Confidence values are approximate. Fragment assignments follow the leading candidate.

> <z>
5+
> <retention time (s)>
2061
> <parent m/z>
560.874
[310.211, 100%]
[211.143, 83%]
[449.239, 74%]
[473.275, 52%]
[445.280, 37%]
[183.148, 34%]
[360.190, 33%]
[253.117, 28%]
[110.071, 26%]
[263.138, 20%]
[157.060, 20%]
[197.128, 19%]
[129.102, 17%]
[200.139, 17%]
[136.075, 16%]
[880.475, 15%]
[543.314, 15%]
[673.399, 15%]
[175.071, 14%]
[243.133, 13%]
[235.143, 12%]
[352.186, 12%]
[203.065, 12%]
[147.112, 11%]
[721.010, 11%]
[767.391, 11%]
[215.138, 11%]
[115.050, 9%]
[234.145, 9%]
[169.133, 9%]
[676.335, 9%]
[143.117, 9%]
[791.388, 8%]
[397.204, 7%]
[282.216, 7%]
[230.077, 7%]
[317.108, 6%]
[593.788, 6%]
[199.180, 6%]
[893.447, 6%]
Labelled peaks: 110.071 = imm(H); 129.102 = y1-H2O; 136.075 = imm(Y); 147.112 = y1; 175.071 = a2; 203.065 = b2; 234.145 = y2; 317.108 = b3; 397.204 = y3; 676.335 = y12++; 721.010 = y19+++
Sequence: SDNLPLHENGMQIHAFAGDKEVYSK
Confidence: 0.90
Chemical formula: C122H186N34O40S | Calculated mass: 2799.3286 Da | Matched intensity: 17% | Backbone bonds with an ion: 7 of 24 | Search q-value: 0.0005 | Residues the ladder does not order: S1-D2, L4-L6, H7-I13, H14-V22

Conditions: Digestion of the proteins employed trypsin. Instrument used: Q Exactive HF.